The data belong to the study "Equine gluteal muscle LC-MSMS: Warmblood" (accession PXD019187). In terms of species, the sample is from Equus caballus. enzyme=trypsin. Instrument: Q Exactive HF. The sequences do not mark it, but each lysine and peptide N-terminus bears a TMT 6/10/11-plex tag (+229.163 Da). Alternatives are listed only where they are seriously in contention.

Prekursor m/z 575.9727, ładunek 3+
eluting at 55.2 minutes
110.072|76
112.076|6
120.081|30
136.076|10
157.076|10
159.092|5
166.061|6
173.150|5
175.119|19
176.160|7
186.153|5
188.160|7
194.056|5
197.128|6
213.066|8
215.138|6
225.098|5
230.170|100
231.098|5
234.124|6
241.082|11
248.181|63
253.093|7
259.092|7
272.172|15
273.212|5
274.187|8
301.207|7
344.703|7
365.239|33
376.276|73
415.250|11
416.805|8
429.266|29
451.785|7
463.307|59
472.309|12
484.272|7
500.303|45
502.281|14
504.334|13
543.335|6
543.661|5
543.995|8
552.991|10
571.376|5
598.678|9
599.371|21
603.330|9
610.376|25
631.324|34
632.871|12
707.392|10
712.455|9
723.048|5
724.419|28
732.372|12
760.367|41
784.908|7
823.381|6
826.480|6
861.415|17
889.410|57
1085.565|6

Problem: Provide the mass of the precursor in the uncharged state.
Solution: 1724.896 Da [(m/z − 1.00728) × 3].

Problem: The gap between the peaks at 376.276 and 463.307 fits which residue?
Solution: The match is serine (S): gap 87.031, residue mass 87.032.

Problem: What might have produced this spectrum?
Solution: GGASEEEINFSK
Reliability: 99%

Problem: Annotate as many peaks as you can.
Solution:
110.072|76 unknown
112.076|6 unknown
120.081|30 immonium F
136.076|10 unknown
157.076|10 unknown
159.092|5 unknown
166.061|6 unknown
173.150|5 unknown
175.119|19 unknown
176.160|7 unknown
186.153|5 unknown
188.160|7 unknown
194.056|5 unknown
197.128|6 unknown
213.066|8 unknown
215.138|6 unknown
225.098|5 unknown
230.170|100 whole tag
231.098|5 unknown
234.124|6 unknown
241.082|11 unknown
248.181|63 unknown
253.093|7 unknown
259.092|7 unknown
272.172|15 unknown
273.212|5 unknown
274.187|8 unknown
301.207|7 unknown
344.703|7 unknown
365.239|33 unknown
376.276|73 y1
415.250|11 b3
416.805|8 unknown
429.266|29 unknown
451.785|7 unknown
463.307|59 y2
472.309|12 unknown
484.272|7 b4-H2O
500.303|45 unknown
502.281|14 b4
504.334|13 unknown
543.335|6 unknown
543.661|5 unknown
543.995|8 unknown
552.991|10 unknown
571.376|5 unknown
598.678|9 unknown
599.371|21 unknown
603.330|9 a5
610.376|25 y3
631.324|34 b5
632.871|12 unknown
707.392|10 y4-NH3
712.455|9 unknown
723.048|5 unknown
724.419|28 y4
732.372|12 a6
760.367|41 b6
784.908|7 unknown
823.381|6 unknown
826.480|6 unknown
861.415|17 a7
889.410|57 b7
1085.565|6 unknown

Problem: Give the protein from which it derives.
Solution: Carboxylic ester hydrolase (LOC100051065, A0A3Q2LAR7), residues 481 to 492.